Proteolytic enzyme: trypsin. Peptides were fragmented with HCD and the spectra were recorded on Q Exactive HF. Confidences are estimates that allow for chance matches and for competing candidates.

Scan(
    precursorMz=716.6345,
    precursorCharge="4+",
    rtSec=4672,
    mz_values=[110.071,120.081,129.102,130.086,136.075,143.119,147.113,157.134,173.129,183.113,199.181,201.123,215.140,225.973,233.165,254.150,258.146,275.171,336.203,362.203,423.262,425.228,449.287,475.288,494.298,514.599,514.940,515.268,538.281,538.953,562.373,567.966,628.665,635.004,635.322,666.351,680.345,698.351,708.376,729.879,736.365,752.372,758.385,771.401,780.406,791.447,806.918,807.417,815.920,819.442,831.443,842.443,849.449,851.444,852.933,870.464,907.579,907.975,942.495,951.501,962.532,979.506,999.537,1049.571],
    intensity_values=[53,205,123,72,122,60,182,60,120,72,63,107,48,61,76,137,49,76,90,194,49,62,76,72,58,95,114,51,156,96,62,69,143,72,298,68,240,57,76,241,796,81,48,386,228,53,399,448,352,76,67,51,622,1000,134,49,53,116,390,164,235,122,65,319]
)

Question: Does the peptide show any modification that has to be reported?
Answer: Yes. Mods: oxidation on M10 and carbamidomethylation on C22.

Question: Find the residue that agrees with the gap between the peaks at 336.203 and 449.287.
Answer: Gap of 113.084 observed, consistent with residue mass 113.084 for leucine or isoleucine (L/I).

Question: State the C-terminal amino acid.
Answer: Lysine, written K.

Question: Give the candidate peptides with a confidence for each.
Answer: VVHLLNDQHM[+15.9949]GVVTAAISLITC[+57.0215]LSQK
Confidence: 99%

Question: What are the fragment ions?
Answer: 851.44 [b16++], 736.37 [y6+], 849.45 [y7+], 807.42 [b15-NH3++], 806.92 [b15-H2O++], 942.50 [b18-H2O++], 771.40 [b14-H2O++], 815.92 [b15++], 1049.57 [y9+], 635.32 [y5+], 729.88 [b13++], 680.35 [b12++], 962.53 [y8+], 780.41 [b14++], 362.20 [y3+], 147.11 [y1+], 951.50 [b18++], 129.10 [y1-H2O+], 173.13 [int VT-CO], 907.98 [b17++], 201.12 [int VT], 336.20 [b3+], 275.17 [y2+], 449.29 [b4+], 183.11 [int VT-H2O], 130.09 [y1-NH3+], 475.29 [y4+], 567.97 [b16+++], 831.44 [y7-H2O+], 999.54 [b19-NH3++], 425.23 [y7++], 562.37 [b5+], 791.45 [b7+], 110.07 [Imm-H], 842.44 [b16-H2O++], 258.15 [y2-NH3+], 215.14 [int IT]

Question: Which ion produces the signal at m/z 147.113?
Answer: That peak, m/z 147.113, is y1+: the last residue (K), charge 1+.

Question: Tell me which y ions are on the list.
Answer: y1, y2, y3, y4, y5, y6, y7, y8 and y9.

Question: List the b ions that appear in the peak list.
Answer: b3, b4, b5, b7, b12, b13, b14, b15, b16, b17 and b18.

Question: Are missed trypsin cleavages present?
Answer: Missed cleavages: none.